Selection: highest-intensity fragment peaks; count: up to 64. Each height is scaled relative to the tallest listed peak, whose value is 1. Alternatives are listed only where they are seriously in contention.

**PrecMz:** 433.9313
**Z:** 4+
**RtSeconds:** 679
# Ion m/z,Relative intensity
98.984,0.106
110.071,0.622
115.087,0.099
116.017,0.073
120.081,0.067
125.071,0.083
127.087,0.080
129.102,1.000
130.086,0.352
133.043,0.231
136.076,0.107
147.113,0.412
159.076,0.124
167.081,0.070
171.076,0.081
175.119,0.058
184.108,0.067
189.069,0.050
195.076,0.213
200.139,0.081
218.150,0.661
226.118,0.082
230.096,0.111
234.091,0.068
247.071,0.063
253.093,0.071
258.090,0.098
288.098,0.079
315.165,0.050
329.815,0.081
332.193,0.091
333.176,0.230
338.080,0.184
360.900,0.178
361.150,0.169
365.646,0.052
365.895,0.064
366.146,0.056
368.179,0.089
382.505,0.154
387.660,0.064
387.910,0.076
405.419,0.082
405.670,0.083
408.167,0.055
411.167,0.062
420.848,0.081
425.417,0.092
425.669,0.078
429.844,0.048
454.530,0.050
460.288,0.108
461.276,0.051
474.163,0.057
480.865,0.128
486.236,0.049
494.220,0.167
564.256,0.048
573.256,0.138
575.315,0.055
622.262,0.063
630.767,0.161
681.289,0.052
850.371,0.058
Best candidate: NPC(cam)TDGTHDC(cam)NKN(deam)AK
Probability: 60%
Other possibilities: NPC(cam)TDGTHDC(cam)N(deam)KNAK [40%]
The site of the modification is ambiguous.
Source protein: Thrombospondin-1 (THBS1, P07996); Position in protein: 648-662; Species: Homo sapiens
What each peak is (first sequence):
110.071 H immonium
129.102 y1-H2O
130.086 y1-NH3
133.043 C(cam) immonium
147.113 y1
159.076 int(GT)
184.108 a2
195.076 b2-NH3
200.139 y2-H2O
218.150 y2
230.096 int(PC(cam)-CO)
253.093 int(HD)
258.090 int(PC(cam))
315.165 y3-H2O
329.815 y8+++
333.176 y3
368.179 y6++
382.505 y10+++
405.419 y14++++
405.670 y14++++ iso1
420.848 y11+++
454.530 y12+++
461.276 y4
474.163 int(PC(cam)TD)
494.220 y8++
573.256 y10++
575.315 y5
630.767 y11++
681.289 y12++
850.371 y7

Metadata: The origin of the sample is Homo sapiens. Digestion enzyme: trypsin. Note that fragmentation was by HCD.